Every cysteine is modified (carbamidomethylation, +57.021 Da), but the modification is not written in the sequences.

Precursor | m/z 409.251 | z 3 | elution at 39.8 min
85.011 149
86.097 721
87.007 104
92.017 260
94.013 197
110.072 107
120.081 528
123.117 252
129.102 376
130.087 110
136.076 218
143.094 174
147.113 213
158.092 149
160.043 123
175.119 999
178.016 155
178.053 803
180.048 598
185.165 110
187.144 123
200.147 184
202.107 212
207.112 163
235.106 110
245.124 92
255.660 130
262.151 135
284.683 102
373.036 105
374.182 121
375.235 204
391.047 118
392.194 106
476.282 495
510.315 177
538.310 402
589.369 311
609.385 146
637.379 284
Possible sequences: {"QRGPVVLTISR": "99%"}
Elemental formula: C53H96N18O15
Intensity explained: 41%
Bond coverage: 6 of 10
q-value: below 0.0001
Protein: Similar to Uncharacterized protein conserved in bacteria with a cystatin-like fold (Esi_0027_0134, D7FUG0)
Residues whose order the peaks leave open: Q1-V5
Peak labels:
* 175.119 = y1
* 86.097 = L/I immonium
* 476.282 = y4
* 538.310 = b5
* 589.369 = y5
* 637.379 = b6
* 375.235 = y3
* 510.315 = a5
* 158.092 = y1-NH3
* 609.385 = a6
* 262.151 = y2
* 245.124 = y2-NH3

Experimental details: Species sampled: Ectocarpus siliculosus. Experimental condition: strain: Ec32; material: histones from isolated nuclei; extract: acid-extracted histones, SDS-PAGE gel band, protease digest. Peptides were generated by digestion with trypsin. Spectra from Q Exactive HF-X, fragmentation method HCD.